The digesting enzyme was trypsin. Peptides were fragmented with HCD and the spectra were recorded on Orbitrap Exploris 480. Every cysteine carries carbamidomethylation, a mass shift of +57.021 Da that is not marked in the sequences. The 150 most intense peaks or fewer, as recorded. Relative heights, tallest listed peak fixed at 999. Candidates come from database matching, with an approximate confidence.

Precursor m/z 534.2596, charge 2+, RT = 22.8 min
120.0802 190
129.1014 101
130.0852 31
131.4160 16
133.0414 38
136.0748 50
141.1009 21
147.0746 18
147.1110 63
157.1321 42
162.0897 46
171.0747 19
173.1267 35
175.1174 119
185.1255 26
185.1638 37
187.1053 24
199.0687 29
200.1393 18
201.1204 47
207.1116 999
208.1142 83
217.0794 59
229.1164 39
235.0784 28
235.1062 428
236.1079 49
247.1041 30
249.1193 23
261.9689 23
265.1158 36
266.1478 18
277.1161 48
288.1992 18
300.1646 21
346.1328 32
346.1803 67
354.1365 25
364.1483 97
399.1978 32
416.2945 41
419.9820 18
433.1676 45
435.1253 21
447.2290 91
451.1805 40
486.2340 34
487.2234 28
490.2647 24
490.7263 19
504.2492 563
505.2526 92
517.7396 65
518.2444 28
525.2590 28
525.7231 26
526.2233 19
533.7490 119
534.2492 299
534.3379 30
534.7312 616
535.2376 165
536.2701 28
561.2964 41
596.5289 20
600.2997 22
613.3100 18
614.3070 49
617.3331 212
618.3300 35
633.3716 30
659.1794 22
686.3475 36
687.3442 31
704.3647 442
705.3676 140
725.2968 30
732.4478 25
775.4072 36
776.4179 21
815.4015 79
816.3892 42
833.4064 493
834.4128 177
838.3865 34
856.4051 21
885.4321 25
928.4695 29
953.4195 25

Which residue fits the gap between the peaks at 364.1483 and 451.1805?
Gap: 87.0322 | Match: serine (S) | Residue mass: 87.0320

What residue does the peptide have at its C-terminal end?
Residue: arginine (R).

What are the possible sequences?
SFESLGTGNR
Est. probability: 99%

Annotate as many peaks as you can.
- imm(F), 120.0802
- int(SL-CO), 173.1267
- y1, 175.1174
- int(ES-H2O), 199.0687
- int(SL), 201.1204
- a2, 207.1116
- a2 isotope, 208.1142
- int(ES), 217.0794
- b2, 235.1062
- b2 isotope, 236.1079
- int(FE), 277.1161
- y6-H2O^2+, 300.1646
- y3, 346.1803
- b3, 364.1483
- b4-H2O, 433.1676
- y4, 447.2290
- b4, 451.1805
- y5-H2O, 486.2340
- y5-NH3, 487.2234
- y5, 504.2492
- y5 isotope, 505.2526
- y6, 617.3331
- y7-H2O, 686.3475
- y7, 704.3647
- y7 isotope, 705.3676
- y8-H2O, 815.4015
- y8, 833.4064
- y8 isotope, 834.4128

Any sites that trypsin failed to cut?
No site was missed.

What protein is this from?
Prolyl 4-hydroxylase subunit alpha-1 (dpy-18, Q10576), residues 433 to 442.

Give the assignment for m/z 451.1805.
m/z 451.1805 is b4: the first 4 residues (SFES), charge 1+.